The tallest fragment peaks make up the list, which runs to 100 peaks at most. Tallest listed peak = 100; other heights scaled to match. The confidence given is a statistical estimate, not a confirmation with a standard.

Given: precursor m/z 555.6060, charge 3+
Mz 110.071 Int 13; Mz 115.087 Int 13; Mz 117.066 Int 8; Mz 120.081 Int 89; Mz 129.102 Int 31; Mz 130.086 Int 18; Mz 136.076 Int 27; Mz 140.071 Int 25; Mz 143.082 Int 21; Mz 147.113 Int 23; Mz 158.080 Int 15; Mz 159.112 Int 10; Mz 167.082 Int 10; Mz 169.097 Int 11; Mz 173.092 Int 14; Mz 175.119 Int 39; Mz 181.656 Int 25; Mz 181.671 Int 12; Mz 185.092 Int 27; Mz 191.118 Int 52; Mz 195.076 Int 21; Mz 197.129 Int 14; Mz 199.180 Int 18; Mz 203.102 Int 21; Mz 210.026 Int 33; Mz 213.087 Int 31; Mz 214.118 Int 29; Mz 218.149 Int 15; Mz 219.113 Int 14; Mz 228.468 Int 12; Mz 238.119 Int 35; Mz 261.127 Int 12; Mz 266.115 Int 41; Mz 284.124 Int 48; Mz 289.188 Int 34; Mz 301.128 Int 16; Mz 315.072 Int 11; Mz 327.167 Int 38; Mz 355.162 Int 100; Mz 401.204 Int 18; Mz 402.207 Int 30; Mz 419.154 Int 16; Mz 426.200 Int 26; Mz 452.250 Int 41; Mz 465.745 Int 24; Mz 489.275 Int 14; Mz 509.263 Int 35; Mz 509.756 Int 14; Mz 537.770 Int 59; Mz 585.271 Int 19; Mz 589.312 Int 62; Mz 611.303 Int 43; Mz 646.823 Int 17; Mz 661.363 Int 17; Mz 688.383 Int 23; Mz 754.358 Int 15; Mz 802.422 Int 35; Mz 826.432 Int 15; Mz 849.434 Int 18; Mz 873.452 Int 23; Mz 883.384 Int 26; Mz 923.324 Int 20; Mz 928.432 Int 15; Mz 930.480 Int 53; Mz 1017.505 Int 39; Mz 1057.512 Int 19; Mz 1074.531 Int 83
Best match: ETAAAFGSGANVHYAAK (prob. 99%)
Monoisotopic mass: 1663.7954 Da; Explained intensity: 65%; Backbone bonds with an ion: 13 of 16; Protein: Diaminopimelate decarboxylase (lysA, P9WIU7); Residues: 56-72; Protein's organism: Mycobacterium tuberculosis; Observed mass: 1663.796 Da; Residues whose order the peaks leave open: E1-A4
Identified fragments:
110.071 imm H
115.087 internal AA-CO
120.081 imm F
129.102 y1-H2O
130.086 y1-NH3
136.076 imm Y
143.082 internal AA
147.113 y1
173.092 internal TA
191.118 internal AF-CO
203.102 a2
213.087 b2-H2O
214.118 internal NV
218.149 y2
219.113 internal AF
284.124 b3-H2O
289.188 y3
301.128 internal HY
355.162 b4-H2O
426.200 b5-H2O
452.250 y4
465.745 y9++
509.263 y10++
537.770 y11++
589.312 y5
611.303 y12++
646.823 y13++
688.383 y6
802.422 y7
873.452 y8
930.480 y9
1017.505 y10
1057.512 y11-NH3
1074.531 y11

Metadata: Species: Mycobacterium tuberculosis H37Rv. Digestion protease: trypsin. These spectra were measured on Orbitrap Eclipse.